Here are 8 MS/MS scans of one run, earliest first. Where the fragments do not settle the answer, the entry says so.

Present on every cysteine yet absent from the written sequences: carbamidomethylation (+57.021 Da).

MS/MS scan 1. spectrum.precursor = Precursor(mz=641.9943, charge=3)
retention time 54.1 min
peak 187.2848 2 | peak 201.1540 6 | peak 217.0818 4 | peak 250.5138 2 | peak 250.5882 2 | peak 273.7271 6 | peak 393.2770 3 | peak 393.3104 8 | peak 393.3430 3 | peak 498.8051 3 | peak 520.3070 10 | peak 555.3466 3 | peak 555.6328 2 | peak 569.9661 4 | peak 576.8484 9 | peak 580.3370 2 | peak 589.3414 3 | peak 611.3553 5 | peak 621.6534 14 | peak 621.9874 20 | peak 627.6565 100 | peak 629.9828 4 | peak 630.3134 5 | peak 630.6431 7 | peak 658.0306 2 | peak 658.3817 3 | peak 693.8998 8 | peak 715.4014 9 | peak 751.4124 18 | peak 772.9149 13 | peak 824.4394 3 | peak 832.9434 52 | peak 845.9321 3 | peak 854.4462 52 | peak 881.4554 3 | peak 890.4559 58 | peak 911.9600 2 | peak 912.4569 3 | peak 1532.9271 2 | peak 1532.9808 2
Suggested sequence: TDYDNYIMIHLINKK[+43.0058], 80% / TDYDNYIMIHLINK[+43.0058]K, 5%
Interpreted peaks for the first candidate: 520.31 y8^2; 576.85 y9^2; 658.38 y10^2; 715.40 y11^2; 772.91 y12^2; 854.45 y13^2; 569.97 y13^3; 911.96 y14^2; 217.08 b2; 845.93 y13-NH3^2; 912.46 y14^2 M+1

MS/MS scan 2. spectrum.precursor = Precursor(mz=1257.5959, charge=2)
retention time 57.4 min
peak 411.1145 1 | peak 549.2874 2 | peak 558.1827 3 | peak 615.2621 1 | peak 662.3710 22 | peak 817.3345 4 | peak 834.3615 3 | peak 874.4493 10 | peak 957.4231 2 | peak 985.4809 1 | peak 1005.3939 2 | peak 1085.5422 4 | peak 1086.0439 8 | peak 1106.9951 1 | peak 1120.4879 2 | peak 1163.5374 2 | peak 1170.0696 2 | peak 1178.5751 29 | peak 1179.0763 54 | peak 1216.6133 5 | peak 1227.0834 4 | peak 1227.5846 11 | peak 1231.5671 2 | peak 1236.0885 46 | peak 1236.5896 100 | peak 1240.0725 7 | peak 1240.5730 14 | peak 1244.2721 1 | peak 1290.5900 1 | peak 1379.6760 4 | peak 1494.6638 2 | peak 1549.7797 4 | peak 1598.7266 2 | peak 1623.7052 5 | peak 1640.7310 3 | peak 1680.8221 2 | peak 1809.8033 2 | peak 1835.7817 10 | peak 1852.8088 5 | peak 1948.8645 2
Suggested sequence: [+43.0058]-DGETFQLMGLYGREPDLSSDIK, 30% / none of these, 70%
Interpreted peaks: 549.29 y5; 662.37 y6; 874.45 y8; 1216.61 y11; 1379.68 y12; 1549.78 y14; 1680.82 y15; 1085.54 y19^2; 1178.58 y21^2; 834.36 b7; 1640.73 b14; 1852.81 b16; 985.48 y9-H2O; 1170.07 y21-NH3^2; 817.33 b7-NH3; 1005.39 b9-NH3; 1494.66 b13-NH3; 1623.71 b14-NH3; 1835.78 b16-NH3; 1948.86 b17-NH3; 615.26 internal-PDLSSD; 1086.04 y19^2 M+1; 1179.08 y21^2 M+1

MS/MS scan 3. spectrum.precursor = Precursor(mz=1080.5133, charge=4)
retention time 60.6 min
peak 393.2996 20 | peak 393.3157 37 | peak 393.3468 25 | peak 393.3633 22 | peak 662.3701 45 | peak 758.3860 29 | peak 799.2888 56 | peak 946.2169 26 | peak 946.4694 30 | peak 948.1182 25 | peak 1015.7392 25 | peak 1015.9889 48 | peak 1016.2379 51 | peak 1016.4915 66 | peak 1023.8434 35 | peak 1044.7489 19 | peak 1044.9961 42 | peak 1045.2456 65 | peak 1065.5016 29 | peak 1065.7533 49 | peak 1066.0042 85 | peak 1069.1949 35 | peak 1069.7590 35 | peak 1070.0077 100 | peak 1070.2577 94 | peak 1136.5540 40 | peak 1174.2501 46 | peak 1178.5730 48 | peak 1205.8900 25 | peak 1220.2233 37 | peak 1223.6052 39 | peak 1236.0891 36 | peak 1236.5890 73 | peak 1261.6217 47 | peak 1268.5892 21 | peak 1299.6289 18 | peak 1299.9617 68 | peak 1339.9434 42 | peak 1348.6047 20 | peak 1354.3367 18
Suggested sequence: [+43.0058]-TDYDNFLMAHLINEKDGETFQLMGLYGREPDLSSDIK, 30% / none of these, 70%
Interpreted peaks: 662.37 y6; 1178.57 y21^2; 1236.09 y22^2; 948.12 y25^3; 1069.19 y28^3; 1136.55 y30^3; 1174.25 y31^3; 1299.63 y34^3; 1015.74 y35^4; 799.29 b6; 1015.99 y35^4 M+1; 1016.24 y35^4 M+2; 1016.49 y35^4 M+3; 1236.59 y22^2 M+1; 1299.96 y34^3 M+1

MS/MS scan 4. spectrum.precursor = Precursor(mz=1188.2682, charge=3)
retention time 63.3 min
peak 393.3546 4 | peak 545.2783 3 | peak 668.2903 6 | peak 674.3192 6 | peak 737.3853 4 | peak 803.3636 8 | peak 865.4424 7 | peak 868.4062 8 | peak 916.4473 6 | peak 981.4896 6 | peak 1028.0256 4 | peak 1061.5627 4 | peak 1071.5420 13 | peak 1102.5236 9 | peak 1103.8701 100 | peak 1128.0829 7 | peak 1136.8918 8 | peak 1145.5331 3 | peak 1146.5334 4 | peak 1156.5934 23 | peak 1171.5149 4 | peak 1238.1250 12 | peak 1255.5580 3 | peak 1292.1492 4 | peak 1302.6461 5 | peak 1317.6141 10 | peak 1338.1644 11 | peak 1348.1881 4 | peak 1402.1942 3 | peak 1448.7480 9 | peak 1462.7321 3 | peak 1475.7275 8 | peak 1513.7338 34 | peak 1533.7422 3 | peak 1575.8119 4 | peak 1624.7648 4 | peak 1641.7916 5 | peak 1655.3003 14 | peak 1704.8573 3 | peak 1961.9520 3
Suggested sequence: KVSGLAIDWIDDEVLWVDQQNGVITVTDM[+15.9949]TGK picked at isotope +1, 55% / none of these, 45%
Interpreted peaks: 668.29 y6; 868.41 y8; 981.49 y9; 1028.03 b18^2; 803.36 y15-NH3^2

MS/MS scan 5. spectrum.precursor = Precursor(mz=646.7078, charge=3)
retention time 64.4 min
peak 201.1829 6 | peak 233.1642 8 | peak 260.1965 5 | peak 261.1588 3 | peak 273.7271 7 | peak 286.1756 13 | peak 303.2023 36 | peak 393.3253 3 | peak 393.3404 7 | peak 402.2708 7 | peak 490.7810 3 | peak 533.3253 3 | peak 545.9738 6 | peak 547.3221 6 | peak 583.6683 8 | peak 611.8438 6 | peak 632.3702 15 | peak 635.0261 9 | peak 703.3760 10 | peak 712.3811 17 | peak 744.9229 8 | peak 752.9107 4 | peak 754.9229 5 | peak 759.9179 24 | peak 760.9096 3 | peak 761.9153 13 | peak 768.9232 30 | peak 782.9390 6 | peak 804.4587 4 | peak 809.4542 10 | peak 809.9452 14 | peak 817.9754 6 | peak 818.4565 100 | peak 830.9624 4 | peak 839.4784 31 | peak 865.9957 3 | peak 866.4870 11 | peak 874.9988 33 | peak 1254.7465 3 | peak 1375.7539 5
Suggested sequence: LFLEQIRVLENSLVLK, carrying an aluminium ion in place of three protons (+23.958 Da) at an undetermined site, 40% / none of these, 60%
Interpreted peaks: 260.20 y2; 782.94 y13^2; 839.48 y14^2; 261.16 b2; 830.96 b14-H2O^2; 233.16 a2

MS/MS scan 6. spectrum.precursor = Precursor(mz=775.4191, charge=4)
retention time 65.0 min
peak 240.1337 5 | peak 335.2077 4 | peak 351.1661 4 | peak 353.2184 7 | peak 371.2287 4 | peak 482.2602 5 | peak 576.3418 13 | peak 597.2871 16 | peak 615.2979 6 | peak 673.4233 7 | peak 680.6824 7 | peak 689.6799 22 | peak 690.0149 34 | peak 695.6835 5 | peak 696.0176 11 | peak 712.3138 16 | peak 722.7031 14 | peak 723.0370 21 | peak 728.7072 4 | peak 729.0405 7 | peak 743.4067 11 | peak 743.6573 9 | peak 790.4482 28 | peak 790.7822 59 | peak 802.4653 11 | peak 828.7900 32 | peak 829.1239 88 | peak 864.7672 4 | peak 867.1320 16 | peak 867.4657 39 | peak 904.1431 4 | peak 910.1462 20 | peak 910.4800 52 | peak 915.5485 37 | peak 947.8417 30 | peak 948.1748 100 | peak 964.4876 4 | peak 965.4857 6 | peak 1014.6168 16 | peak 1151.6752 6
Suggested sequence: EKIEDN[+0.9840]GNFRLFLEQIHVLENSLVLK, 70% / EKIEDNGN[+0.9840]FRLFLEQIHVLENSLVLK, 5% / EKIEDNGNFRLFLEQ[+0.9840]IHVLENSLVLK, 5% / none of these, 20%
Interpreted peaks for the first candidate: 673.42 y6; 802.47 y7; 915.55 y8; 1014.62 y9; 1151.68 y10; 576.34 y10^2; 790.45 y20^3; 828.79 y21^3; 867.13 y22^3; 910.15 y23^3; 947.84 y24^3; 371.23 b3; 615.30 b5; 695.68 b17^3; 728.71 b18^3; 240.13 b2-H2O; 353.22 b3-H2O; 482.26 b4-H2O; 597.29 b5-H2O; 712.31 b6-H2O; 965.49 b16-H2O^2; 696.02 b17^3 M+1; 729.04 b18^3 M+1; 790.78 y20^3 M+1; 829.12 y21^3 M+1; 867.47 y22^3 M+1; 910.48 y23^3 M+1; 948.17 y24^3 M+1

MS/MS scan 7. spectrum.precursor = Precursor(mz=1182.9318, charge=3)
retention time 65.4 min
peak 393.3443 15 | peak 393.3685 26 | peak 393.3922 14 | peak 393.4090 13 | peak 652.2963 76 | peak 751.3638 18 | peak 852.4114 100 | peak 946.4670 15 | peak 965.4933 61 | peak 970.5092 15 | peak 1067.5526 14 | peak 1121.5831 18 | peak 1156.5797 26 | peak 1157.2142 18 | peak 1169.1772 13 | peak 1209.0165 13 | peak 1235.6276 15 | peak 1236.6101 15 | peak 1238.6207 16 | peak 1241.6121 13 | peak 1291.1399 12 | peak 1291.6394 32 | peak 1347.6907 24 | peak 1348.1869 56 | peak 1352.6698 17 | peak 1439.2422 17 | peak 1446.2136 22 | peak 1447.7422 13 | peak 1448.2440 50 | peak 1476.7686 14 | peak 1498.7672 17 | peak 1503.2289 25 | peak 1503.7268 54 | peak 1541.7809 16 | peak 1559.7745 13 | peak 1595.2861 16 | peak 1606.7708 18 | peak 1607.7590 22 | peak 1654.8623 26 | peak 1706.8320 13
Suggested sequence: KVSGLAIDWIDDEVLWVDQQNGVITVTDMTGK picked at isotope +1, 40% / KVSGLAIDWIDDEVLWVDQQN[+0.9840]GVITVTDMTGK, 35% / KVSGLAIDWIDDEVLWVDQQ[+0.9840]NGVITVTDMTGK, 10% / KVSGLAIDWIDDEVLWVDQ[+0.9840]QNGVITVTDMTGK, 5%
Protein's organism: Mus musculus
Interpreted peaks for the first candidate: 652.30 y6; 751.36 y7; 852.41 y8; 965.49 y9; 1121.58 y11; 1235.63 y12; 1606.77 y15; 946.47 y17^2; 1541.78 b14; 1654.86 b15; 970.51 b17^2; 1241.61 b22^2; 1291.14 b23^2; 1347.69 b24^2; 1447.74 b26^2; 1439.24 b26-NH3^2; 1291.64 b23^2 M+1; 1348.19 b24^2 M+1; 1448.24 b26^2 M+1

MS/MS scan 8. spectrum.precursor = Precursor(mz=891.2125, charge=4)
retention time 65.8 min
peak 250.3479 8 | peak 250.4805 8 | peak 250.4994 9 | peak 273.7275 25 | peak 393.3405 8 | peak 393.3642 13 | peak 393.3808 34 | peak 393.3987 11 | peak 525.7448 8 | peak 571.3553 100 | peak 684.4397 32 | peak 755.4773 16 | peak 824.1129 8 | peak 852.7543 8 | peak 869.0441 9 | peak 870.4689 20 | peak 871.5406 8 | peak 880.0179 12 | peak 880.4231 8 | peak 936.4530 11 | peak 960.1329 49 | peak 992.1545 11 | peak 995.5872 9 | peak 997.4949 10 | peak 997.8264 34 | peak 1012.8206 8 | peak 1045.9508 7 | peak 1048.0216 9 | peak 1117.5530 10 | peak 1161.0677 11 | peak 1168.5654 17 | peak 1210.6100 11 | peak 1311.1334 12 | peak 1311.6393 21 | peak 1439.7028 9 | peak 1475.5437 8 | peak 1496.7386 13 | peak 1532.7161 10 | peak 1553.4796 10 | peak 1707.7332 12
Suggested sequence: LIQN[+0.9840]DVGHPFSLAVFEDHLWVSDWAIPSVIR, 30% / LIQ[+0.9840]NDVGHPFSLAVFEDHLWVSDWAIPSVIR, 15% / LIQNDVGHPFSLAVFEDHLWVSDWAIPSVIR picked at isotope +1, 5% / none of these, 50%
Interpreted peaks for the first candidate: 571.36 y5; 684.44 y6; 755.48 y7; 1311.13 b23^2; 936.45 b24^3; 1439.70 b25^2; 960.13 b25^3; 997.83 b26^3; 1311.64 b23^2 M+1

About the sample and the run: Sample source (organism): Mus musculus. Sample details: genotype: humanized sickle cell disease (Townes); material: urinary exosomes. Proteins were subjected to digestion with trypsin. Instrument = LTQ Orbitrap; fragmentation = CID.